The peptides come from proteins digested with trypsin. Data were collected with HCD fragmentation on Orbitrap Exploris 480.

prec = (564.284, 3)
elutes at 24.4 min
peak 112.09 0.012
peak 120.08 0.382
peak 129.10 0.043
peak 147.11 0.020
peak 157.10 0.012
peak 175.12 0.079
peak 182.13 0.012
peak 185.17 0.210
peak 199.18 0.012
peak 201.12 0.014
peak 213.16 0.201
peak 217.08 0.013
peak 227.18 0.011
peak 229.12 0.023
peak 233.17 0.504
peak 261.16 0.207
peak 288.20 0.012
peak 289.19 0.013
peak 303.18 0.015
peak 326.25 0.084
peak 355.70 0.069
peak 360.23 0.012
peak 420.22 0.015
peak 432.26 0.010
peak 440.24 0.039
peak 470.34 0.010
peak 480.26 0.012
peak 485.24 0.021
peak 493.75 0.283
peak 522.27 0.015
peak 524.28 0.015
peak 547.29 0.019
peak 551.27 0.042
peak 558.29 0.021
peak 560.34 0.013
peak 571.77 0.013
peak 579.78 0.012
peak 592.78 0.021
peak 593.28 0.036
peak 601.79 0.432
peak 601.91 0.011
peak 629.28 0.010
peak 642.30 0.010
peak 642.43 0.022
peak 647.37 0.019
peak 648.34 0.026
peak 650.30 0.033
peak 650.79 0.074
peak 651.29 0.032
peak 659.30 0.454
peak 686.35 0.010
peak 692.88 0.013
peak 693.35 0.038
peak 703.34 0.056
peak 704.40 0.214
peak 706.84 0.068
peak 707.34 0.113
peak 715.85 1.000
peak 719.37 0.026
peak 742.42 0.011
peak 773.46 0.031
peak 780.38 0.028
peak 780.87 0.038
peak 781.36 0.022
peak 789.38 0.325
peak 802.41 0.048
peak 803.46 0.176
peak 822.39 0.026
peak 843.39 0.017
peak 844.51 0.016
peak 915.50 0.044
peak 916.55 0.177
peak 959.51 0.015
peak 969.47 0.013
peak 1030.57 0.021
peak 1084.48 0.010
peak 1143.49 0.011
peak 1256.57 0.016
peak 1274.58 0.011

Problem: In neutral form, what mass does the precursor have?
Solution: 1689.830 Da, where the mass equals 3 times (m/z − 1.00728).

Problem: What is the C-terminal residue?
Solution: Arginine, symbol R.

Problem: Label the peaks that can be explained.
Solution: 175.12 y1 | 303.18 y2 | 440.24 y3 | 355.70 y6^2+ | 420.22 y7^2+ | 493.75 y8^2+ | 551.27 y9^2+ | 601.79 y10^2+ | 659.30 y11^2+ | 715.85 y12^2+ | 789.38 y13^2+ | 261.16 b2 | 693.35 y6-NH3 | 822.39 y7-NH3 | 969.47 y8-NH3 | 485.24 y8-NH3^2+ | 592.78 y10-H2O^2+ | 593.28 y10-NH3^2+ | 650.30 y11-H2O^2+ | 650.79 y11-NH3^2+ | 706.84 y12-H2O^2+ | 707.34 y12-NH3^2+ | 780.38 y13-H2O^2+ | 780.87 y13-NH3^2+ | 233.17 a2 | 201.12 LD-CO internal | 217.08 DT internal | 229.12 LD internal | 112.09 imm R-NH3 | 120.08 imm F

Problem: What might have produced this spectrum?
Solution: LFLDTDFEGGRHQR
Confidence: confident, 99%

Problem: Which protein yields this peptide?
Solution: Ribose 5-phosphate isomerase, putative (DVU_1580, Q72BQ4, Nitratidesulfovibrio vulgaris), residues 123 to 136.

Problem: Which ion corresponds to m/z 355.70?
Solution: Ion y6^2+ is the peak at m/z 355.70: the last 6 residues (GGRHQR), charge 2+.

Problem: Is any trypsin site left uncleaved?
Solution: 1: after R11.